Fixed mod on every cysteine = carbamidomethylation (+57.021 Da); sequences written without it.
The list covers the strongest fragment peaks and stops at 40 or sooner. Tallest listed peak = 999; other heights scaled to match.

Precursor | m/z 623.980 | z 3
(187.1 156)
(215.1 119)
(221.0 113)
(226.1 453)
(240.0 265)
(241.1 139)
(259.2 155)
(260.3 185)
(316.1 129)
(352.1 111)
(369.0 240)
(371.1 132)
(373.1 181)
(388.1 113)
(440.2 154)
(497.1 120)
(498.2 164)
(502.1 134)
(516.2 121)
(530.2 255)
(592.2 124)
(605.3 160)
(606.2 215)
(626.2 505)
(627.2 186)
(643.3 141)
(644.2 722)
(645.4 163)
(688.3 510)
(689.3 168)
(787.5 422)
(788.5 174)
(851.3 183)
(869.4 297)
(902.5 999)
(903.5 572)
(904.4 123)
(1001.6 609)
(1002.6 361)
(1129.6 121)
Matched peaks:
* 902.5 = y7+
* 644.2 = b5+
* 1001.6 = y8+
* 903.5 = y7+ isotope
* 688.3 = y5+
* 626.2 = b5-H2O+
* 787.5 = y6+
* 1002.6 = y8+ isotope
* 869.4 = b7+
* 240.0 = b2-NH3+
* 369.0 = b3-NH3+
* 627.2 = b5-H2O+ isotope
* 260.3 = y2+
* 788.5 = y6+ isotope
* 689.3 = y5+ isotope
* 498.2 = b4-NH3+
* 645.4 = b5+ isotope
* 605.3 = y10-NH3++ or y10-H2O++
* 187.1 = y3++
* 592.2 = b10++
* 1129.6 = y9+
* 497.1 = b4-H2O+
Rank 1: QQEEEPQVDVWELLK
Confidence: 0.99
PTMs: none | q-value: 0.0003 | Protein's organism: Homo sapiens | Measured neutral mass: 1868.918 Da

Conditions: In terms of species, the sample is from Homo sapiens. Conditions of this sample: material: skeletal muscle biopsy; clinical group: healthy (no neuromuscular disorder); extract: whole tissue protein lysate, tryptic digest. Peptides were generated by digestion with trypsin. The peptide ions were fragmented by HCD; the mass spectrometer was Orbitrap Fusion Lumos. Low-resolution MS/MS; allow 0.5 m/z on fragment masses.